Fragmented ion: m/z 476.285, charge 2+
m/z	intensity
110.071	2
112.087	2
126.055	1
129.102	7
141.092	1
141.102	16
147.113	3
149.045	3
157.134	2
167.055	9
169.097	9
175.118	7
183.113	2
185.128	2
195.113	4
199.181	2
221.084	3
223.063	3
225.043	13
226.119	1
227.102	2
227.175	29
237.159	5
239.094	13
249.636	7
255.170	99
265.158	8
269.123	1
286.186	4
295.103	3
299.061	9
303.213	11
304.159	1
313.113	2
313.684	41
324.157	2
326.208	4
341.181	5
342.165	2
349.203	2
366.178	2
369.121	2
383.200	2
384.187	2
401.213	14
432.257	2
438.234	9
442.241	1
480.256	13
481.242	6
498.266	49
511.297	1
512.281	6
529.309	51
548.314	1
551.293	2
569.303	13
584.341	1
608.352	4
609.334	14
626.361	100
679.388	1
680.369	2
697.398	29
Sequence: LLQVPPER
Match confidence: 95%
Mods: none | Bonds covered: 5 of 7 | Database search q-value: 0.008
Matched peaks:
imm. R-NH3: 112.087
y1: 175.118
a2: 199.181
b2: 227.175
y4^2+: 249.636
y2: 304.159
y3-H2O: 383.200
y3-NH3: 384.187
y3: 401.213
y4-H2O: 480.256
y4-NH3: 481.242
y4: 498.266

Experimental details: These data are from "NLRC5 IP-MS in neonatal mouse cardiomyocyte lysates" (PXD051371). Organism of origin: Mus musculus. Digest: trypsin. Instrument used: Q Exactive HF. Fragmentation used: HCD.